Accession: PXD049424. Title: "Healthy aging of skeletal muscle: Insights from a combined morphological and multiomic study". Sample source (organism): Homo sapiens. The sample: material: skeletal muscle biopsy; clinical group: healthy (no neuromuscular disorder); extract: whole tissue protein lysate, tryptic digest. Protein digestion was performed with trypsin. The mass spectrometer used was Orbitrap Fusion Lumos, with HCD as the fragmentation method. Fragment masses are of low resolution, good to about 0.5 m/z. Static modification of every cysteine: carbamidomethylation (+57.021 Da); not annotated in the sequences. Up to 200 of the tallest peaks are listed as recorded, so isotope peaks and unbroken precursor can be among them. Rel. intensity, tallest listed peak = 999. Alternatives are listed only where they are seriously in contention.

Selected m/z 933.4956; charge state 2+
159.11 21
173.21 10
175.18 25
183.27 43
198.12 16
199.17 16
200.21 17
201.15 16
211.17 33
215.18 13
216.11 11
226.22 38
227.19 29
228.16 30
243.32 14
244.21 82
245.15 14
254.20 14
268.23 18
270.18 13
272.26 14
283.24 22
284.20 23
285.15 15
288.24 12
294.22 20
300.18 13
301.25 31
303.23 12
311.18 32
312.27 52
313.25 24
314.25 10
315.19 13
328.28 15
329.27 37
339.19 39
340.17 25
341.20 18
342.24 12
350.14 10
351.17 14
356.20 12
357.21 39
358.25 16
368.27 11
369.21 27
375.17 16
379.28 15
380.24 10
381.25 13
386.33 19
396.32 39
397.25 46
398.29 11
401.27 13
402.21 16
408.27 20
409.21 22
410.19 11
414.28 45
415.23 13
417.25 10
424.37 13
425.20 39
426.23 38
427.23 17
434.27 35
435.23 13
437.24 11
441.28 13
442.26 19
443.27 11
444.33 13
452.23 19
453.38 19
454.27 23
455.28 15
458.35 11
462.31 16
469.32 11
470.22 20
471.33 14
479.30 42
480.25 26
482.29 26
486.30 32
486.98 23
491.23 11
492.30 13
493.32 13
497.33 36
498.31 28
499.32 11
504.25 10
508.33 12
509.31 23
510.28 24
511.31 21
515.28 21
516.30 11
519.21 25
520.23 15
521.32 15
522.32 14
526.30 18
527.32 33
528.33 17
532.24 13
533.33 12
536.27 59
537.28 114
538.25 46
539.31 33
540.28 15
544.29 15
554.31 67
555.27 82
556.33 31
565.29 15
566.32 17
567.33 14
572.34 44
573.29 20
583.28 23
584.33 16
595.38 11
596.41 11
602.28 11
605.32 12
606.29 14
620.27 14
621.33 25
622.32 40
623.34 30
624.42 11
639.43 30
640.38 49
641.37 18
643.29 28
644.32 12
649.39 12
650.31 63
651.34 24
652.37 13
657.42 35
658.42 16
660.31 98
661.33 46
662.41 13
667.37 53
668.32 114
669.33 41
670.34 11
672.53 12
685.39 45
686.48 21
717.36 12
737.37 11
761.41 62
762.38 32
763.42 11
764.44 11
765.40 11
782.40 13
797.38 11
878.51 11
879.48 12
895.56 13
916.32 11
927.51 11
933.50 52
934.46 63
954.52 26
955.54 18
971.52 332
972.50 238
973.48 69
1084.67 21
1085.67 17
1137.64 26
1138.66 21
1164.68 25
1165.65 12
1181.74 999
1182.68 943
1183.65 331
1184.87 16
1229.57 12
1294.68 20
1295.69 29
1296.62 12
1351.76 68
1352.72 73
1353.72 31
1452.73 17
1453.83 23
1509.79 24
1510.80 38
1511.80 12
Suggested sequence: ENLGTGIPIPITPEMQR (secure, 99%)
Formula: C81H136N22O26S; Backbone bonds with an ion: 12 of 16; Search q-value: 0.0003; Protein: Nebulin (NEB, P20929); Location: 8043-8059; Organism: Homo sapiens
Ion assignments: 175.18 [y1]; 434.27 [y3]; 660.31 [y5]; 761.41 [y6]; 971.52 [y8]; 486.30 [y8^2]; 1084.67 [y9]; 1181.74 [y10]; 1351.76 [y12]; 1509.79 [y14]; 244.21 [b2]; 357.21 [b3]; 414.28 [b4]; 515.28 [b5]; 572.34 [b6]; 685.39 [b7]; 643.29 [y5-NH3]; 954.52 [y8-NH3]; 1164.68 [y10-NH3]; 339.19 [b3-H2O]; 396.32 [b4-H2O]; 397.25 [b4-NH3]; 497.33 [b5-H2O]; 554.31 [b6-H2O]; 555.27 [b6-NH3]; 667.37 [b7-H2O]; 668.32 [b7-NH3]; 329.27 [a3]; 657.42 [a7]; 398.29 [b4-NH3 iso1]; 415.23 [b4 iso1]; 435.23 [y3 iso1]; 556.33 [b6-NH3 iso1]; 573.29 [b6 iso1]; 644.32 [y5-NH3 iso1]; 661.33 [y5 iso1]; 669.33 [b7-NH3 iso1]; 686.48 [b7 iso1]; 762.38 [y6 iso1]; 955.54 [y8-NH3 iso1]; 972.50 [y8 iso1]; 1085.67 [y9 iso1]; 1165.65 [y10-NH3 iso1]; 1182.68 [y10 iso1]; 1352.72 [y12 iso1]